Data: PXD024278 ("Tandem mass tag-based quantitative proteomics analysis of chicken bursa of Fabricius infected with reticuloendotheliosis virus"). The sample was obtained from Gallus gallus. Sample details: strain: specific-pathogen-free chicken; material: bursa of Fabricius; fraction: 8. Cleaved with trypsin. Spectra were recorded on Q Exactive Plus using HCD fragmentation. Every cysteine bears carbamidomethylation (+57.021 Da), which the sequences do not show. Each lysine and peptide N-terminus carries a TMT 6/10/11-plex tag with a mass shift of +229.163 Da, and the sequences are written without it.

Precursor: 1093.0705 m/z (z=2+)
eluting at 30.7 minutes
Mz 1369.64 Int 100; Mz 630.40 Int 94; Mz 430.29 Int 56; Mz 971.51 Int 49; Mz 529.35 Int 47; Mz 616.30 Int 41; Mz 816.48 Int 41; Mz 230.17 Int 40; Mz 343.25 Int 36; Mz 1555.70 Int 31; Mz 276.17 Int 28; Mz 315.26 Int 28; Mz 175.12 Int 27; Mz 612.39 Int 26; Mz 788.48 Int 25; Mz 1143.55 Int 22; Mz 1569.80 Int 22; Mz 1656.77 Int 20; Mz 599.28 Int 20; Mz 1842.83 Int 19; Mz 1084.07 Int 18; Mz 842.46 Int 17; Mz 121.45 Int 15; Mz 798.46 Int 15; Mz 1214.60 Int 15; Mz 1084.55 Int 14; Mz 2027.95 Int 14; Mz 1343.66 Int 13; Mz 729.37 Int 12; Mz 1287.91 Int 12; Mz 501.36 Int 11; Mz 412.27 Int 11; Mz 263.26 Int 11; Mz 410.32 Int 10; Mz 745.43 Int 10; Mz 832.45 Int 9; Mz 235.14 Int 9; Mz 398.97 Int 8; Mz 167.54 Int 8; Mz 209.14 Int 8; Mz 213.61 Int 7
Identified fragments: y(1) 175.12; y(2) 276.17; y(5) 616.30; y(6) 729.37; y(7) 842.46; y(8) 971.51; y(10) 1143.55; y(12) 1369.64; y(13) 1555.70; y(14) 1656.77; b(1) 343.25; b(2) 430.29; b(3) 529.35; b(4) 630.40; b(5) 816.48; b(9) 1214.60; b(10) 1343.66; b(12) 1569.80; y(5)-NH3 599.28; b(2)-H2O 412.27; b(4)-H2O 612.39; b(5)-H2O 798.46; a(1) 315.26; a(3) 501.36; a(5) 788.48; precursor-H2O++ 1084.07; precursor-NH3++ 1084.55; whole tag 230.17
Assignment: LSVTWPEGDELLPNETR
Match confidence: almost certain
Modified residues: only the fixed ones
Calculated mass: 2184.1266 Da
Backbone bonds with an ion: 12 of 16
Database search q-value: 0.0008
Protein: Structural maintenance of chromosomes flexible hinge domain-containing protein 1 (SMCHD1, A0A8V0X257)
Protein's organism: Gallus gallus
Order taken from the database: P6-E7, G8-D9, P13-E15